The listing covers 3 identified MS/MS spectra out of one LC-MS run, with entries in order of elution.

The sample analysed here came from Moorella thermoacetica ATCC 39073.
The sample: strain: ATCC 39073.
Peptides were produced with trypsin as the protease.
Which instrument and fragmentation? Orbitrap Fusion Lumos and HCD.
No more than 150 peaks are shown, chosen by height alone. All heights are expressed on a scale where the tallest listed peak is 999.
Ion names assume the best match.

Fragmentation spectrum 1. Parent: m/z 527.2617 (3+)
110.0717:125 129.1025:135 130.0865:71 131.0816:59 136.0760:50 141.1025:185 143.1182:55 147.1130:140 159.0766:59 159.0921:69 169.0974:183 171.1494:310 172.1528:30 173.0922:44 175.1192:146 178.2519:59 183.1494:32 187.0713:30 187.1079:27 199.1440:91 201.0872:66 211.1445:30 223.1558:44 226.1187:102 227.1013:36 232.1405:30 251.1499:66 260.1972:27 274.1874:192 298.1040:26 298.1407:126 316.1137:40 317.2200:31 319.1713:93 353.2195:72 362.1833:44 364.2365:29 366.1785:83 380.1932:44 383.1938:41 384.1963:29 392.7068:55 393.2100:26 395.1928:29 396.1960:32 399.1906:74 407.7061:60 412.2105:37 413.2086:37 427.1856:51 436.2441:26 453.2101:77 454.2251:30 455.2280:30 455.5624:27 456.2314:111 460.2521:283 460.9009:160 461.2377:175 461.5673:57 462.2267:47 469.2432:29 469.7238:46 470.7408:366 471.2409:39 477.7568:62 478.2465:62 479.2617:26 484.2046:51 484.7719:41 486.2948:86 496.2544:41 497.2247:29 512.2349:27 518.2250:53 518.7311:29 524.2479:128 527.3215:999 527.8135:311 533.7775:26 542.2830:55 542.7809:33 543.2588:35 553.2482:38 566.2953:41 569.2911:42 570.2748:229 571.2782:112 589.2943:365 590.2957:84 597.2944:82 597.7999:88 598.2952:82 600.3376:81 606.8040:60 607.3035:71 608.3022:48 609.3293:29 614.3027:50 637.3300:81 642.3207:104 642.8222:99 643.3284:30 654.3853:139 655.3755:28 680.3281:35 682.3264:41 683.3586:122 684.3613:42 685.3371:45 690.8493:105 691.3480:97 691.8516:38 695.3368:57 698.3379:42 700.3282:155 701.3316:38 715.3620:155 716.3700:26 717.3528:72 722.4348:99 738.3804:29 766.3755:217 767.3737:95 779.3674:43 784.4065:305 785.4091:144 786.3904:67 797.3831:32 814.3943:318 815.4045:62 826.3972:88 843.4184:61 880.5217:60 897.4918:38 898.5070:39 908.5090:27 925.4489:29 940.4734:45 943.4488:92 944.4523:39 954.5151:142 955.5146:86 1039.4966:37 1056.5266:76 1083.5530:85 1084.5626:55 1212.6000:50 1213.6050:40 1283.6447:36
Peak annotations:
175.1192 → y(1) +R
274.1874 → y(2) +V
460.2521 → y(4) +GE
589.2943 → y(5) +E
717.3528 → y(6) +Q
407.7061 → y(7) 2+ +P
943.4488 → y(8) +E
1056.5266 → y(9) +I
597.2944 → y(10) 2+ +H
159.0766 → b(2) +AS
524.2479 → b(5) +DIH
637.3300 → b(6) +I
319.1713 → b(6) 2+
766.3755 → b(7) +E
700.3282 → y(6)-NH3
797.3831 → y(7)-NH3
399.1906 → y(7)-NH3 2+
1039.4966 → y(9)-NH3
131.0816 → a(2)
496.2544 → a(5)
738.3804 → a(7)
298.1040 → EGE-H2O internal
316.1137 → EGE internal
362.1833 → HIE-H2O internal
364.2365 → IHI internal
366.1785 → DIH internal
380.1932 → HIE internal
453.2101 → SDIH internal
479.2617 → DIHI internal
484.2046 → EPQE internal
110.0717 → immonium H
590.2957 → y(5) iso1
597.7999 → y(10) 2+ iso1
701.3316 → y(6)-NH3 iso1
767.3737 → b(7) iso1
944.4523 → y(8) iso1
First choice: ASDIHIEPQEGEVR
Estimated probability: 99%
Mods: none
Chemical formula: C66H106N20O25
Calculated mass: 1578.7638 Da
Neutral mass: 1578.763 Da
Probably mixed in: VVPAEEGITINHSGR, charge 3, m/z 526.95; its peaks: b(2) 199.1440, y(2) 232.1405, y(4) 456.2314, y(5) 570.2748, y(6) 683.3586, y(7) 784.4065, y(8) 897.4918, y(9) 954.5151, y(10) 1083.5530, y(11) 1212.6000

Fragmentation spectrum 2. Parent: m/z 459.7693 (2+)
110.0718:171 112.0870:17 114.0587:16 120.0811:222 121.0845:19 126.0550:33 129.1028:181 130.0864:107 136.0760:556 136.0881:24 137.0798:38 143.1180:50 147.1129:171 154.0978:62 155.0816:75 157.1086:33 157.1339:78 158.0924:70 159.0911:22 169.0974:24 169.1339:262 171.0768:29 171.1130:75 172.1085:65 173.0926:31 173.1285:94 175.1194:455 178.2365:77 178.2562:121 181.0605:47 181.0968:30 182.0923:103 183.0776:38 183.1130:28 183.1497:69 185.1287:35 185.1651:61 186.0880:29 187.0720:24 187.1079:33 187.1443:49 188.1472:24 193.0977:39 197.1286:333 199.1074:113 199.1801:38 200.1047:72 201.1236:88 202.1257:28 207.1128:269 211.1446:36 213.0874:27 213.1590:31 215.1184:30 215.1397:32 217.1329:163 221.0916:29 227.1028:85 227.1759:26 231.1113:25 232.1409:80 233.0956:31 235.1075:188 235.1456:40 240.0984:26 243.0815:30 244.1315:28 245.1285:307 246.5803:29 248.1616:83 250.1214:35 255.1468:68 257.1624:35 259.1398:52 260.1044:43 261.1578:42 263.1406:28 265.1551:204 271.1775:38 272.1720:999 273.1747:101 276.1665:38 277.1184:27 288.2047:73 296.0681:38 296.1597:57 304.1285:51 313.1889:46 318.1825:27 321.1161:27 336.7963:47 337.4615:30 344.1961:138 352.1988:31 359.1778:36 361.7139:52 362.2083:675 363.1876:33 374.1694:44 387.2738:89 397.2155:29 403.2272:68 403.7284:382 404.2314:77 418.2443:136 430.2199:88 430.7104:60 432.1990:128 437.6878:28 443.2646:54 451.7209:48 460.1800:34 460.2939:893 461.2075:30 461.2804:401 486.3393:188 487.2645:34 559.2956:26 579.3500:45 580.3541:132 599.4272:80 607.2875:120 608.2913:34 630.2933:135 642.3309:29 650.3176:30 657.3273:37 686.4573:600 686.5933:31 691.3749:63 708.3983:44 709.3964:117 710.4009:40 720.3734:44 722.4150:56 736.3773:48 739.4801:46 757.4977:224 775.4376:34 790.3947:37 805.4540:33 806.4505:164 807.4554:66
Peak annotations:
147.1129 → y(1) +K
248.1616 → y(2) +T
579.3500 → y(5) +FLA
708.3983 → y(6) +E
805.4540 → y(7) +P
403.2272 → y(7) 2+
211.1446 → b(2) +LP
487.2645 → b(4) +EF
129.1028 → y(1)-H2O
130.0864 → y(1)-NH3
691.3749 → y(6)-NH3
183.1497 → a(2)
120.0811 → immonium F
121.0845 → immonium F iso1
First choice: LPEFLATK
Estimated probability: 90%
Mods: none
Chemical formula: C44H71N9O12
Calculated mass: 917.5222 Da
Neutral mass: 917.524 Da

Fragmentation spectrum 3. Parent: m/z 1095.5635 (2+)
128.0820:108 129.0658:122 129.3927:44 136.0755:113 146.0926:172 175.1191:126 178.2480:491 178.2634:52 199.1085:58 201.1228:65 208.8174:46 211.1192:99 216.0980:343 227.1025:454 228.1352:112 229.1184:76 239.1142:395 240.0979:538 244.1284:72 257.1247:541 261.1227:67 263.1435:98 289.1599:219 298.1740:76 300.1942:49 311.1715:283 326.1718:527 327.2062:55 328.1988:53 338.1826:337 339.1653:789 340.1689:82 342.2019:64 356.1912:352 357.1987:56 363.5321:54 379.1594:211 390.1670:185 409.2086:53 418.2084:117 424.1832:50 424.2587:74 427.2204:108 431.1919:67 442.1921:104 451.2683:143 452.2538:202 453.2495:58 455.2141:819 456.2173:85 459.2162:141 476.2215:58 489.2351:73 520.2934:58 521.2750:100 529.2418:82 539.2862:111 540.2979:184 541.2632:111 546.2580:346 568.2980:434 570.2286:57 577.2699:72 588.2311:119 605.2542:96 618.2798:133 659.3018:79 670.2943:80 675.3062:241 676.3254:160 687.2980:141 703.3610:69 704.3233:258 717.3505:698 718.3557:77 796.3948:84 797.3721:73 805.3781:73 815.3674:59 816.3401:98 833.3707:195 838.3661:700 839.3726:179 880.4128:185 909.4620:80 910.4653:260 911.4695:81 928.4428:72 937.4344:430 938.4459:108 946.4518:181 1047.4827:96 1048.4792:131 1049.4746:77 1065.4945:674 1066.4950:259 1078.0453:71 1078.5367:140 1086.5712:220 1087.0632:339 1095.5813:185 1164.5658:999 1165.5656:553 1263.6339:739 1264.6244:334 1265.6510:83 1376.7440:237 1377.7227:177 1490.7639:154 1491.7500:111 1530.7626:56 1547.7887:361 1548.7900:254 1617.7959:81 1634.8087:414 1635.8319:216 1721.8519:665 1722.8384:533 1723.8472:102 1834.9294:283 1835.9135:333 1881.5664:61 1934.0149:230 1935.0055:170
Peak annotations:
175.1191 → y(1) +R
289.1599 → y(2) +N
418.2084 → y(3) +E
546.2580 → y(4) +Q
675.3062 → y(5) +E
838.3661 → y(6) +Y
937.4344 → y(7) +V
1065.4945 → y(8) +Q
1164.5658 → y(9) +V
1263.6339 → y(10) +V
1376.7440 → y(11) +L
1490.7639 → y(12) +N
1547.7887 → y(13) +G
1634.8087 → y(14) +S
1721.8519 → y(15) +S
1834.9294 → y(16) +L
1934.0149 → y(17) +V
257.1247 → b(2) +QQ
356.1912 → b(3) +V
529.2418 → y(4)-NH3
1047.4827 → y(8)-H2O
1048.4792 → y(8)-NH3
1530.7626 → y(13)-NH3
1617.7959 → y(14)-NH3
239.1142 → b(2)-H2O
240.0979 → b(2)-NH3
338.1826 → b(3)-H2O
339.1653 → b(3)-NH3
451.2683 → b(4)-H2O
452.2538 → b(4)-NH3
539.2862 → b(5)-NH3
796.3948 → b(8)-H2O
797.3721 → b(8)-NH3
909.4620 → b(9)-H2O
910.4653 → b(9)-NH3
328.1988 → a(3)
1086.5712 → precursor-H2O 2+
1087.0632 → precursor-NH3 2+
201.1228 → LS internal
228.1352 → QV internal
300.1942 → VLS internal
136.0755 → immonium Y
340.1689 → b(3)-NH3 iso1
839.3726 → y(6) iso1
911.4695 → b(9)-NH3 iso1
938.4459 → y(7) iso1
1049.4746 → y(8)-NH3 iso1
1066.4950 → y(8) iso1
1165.5656 → y(9) iso1
1548.7900 → y(13) iso1
1935.0055 → y(17) iso1
First choice: QQVLSSGNLVVQVYEQENR
Estimated probability: 99%
Mods: none
Chemical formula: C93H152N28O33
Calculated mass: 2189.1077 Da
Neutral mass: 2189.112 Da